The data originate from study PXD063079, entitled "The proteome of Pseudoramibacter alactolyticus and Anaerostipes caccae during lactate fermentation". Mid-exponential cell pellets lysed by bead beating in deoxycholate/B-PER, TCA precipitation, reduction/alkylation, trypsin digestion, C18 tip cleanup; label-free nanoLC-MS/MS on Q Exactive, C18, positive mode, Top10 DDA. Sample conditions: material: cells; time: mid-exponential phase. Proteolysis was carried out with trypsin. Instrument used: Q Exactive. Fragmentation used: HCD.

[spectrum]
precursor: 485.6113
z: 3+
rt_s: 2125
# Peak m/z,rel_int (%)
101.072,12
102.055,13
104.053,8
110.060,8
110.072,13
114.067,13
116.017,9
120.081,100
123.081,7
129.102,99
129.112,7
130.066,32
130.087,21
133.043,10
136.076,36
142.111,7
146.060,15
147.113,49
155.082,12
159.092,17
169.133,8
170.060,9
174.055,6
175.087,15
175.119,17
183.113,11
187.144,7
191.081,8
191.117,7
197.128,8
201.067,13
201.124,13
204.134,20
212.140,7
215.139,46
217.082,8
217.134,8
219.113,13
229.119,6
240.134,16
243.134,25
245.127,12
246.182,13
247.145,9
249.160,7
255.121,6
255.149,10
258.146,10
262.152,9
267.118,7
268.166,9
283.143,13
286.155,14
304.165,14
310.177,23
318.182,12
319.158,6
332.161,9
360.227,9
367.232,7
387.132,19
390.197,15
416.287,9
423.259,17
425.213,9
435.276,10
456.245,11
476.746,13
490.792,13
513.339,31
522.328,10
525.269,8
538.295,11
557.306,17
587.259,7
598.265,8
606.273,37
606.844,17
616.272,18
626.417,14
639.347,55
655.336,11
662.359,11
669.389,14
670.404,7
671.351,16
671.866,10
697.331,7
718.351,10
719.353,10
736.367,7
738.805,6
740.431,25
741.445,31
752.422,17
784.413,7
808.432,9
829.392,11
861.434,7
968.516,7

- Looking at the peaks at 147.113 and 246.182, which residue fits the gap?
  For a gap of 99.069, the match is valine (V), with residue mass 99.068.

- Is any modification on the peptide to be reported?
  None to report.

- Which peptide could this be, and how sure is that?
  #1 IEVDEKDLPGLVK	secure

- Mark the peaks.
  129.102: y1-H2O | 147.113: y1 | 215.139: a2 | 513.339: y5 | 741.445: y7 | 243.134: b2 | 130.087: y1-NH3 | 606.844: y11 2+ | 557.306: y10 2+ | 626.417: y6 | 102.055: imm. E | 246.182: y2 | 490.792: y9-H2O 2+ | 662.359: y12-H2O 2+ | 829.392: b7 | 435.276: y8 2+ | 268.166: LPG internal | 416.287: y4 | 697.331: b6-NH3 | 367.232: PGLV internal

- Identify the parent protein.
  TIGR00268 family protein (ANACAC_01940, B0MEE5, Anaerostipes caccae), residues 226 to 238.

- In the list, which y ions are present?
  y1, y2, y4, y5, y6, y7, y8, y10 and y11.

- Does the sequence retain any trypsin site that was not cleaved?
  Yes: after K6 (1 in all).

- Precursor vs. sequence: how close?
  Theoretical m/z 485.6082; mass error +6.4 ppm.